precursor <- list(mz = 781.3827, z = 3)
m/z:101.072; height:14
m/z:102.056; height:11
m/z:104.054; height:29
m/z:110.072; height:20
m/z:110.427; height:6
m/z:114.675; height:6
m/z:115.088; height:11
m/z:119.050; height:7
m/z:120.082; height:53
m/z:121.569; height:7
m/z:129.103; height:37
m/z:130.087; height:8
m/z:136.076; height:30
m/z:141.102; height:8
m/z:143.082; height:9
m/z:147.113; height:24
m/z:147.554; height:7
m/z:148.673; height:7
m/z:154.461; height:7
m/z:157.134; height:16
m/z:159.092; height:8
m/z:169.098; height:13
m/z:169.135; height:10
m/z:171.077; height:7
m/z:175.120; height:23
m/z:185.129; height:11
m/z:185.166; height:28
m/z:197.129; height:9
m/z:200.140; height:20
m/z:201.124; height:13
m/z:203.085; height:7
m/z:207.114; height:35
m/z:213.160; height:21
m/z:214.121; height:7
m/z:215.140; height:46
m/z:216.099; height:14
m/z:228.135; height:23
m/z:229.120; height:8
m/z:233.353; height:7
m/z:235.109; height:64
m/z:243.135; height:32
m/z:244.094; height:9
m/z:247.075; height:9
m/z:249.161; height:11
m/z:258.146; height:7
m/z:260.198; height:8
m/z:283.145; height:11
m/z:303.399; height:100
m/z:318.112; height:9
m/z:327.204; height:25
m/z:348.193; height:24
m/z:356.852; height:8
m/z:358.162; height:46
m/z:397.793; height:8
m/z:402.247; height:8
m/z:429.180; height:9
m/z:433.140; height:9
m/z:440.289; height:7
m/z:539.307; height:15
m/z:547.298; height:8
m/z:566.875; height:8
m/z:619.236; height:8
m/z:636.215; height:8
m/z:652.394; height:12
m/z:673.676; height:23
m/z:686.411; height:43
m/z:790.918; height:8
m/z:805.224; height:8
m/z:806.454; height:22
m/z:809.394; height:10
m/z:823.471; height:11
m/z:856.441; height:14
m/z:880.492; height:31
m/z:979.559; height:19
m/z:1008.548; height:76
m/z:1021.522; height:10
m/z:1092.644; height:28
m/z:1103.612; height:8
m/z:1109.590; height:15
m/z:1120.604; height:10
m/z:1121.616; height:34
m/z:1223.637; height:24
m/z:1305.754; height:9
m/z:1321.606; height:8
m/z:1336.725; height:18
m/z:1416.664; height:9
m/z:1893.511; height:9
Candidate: IEDMADMTVLNTPC[Carbamidomethyl]VLHNLR (99%)
Theoretical neutral mass: 2341.1229 Da; Error: +1.5 ppm; Share of listed intensity explained: 27%; Bonds covered: 10 of 19; Observed mass: 2341.126 Da; Order not fixed by the main ion series: I1-E2, M4-V9, P13-V15, N18-L19
Matched peaks:
- 175.12: y(1)
- 402.25: y(3)
- 539.31: y(4)
- 652.39: y(5)
- 1008.55: y(8)
- 1109.59: y(9)
- 1223.64: y(10)
- 1336.73: y(11)
- 243.14: b(2)
- 358.16: b(3)
- 215.14: a(2)
- 318.11: internal DMA
- 327.20: internal VLN
- 433.14: internal DMAD
- 102.06: Imm-E
- 104.05: Imm-M
- 110.07: Imm-H

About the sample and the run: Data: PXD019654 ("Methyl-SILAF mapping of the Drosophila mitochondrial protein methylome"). The sample under study is from Drosophila melanogaster. The digestion used trypsin. Ions fragmented via HCD.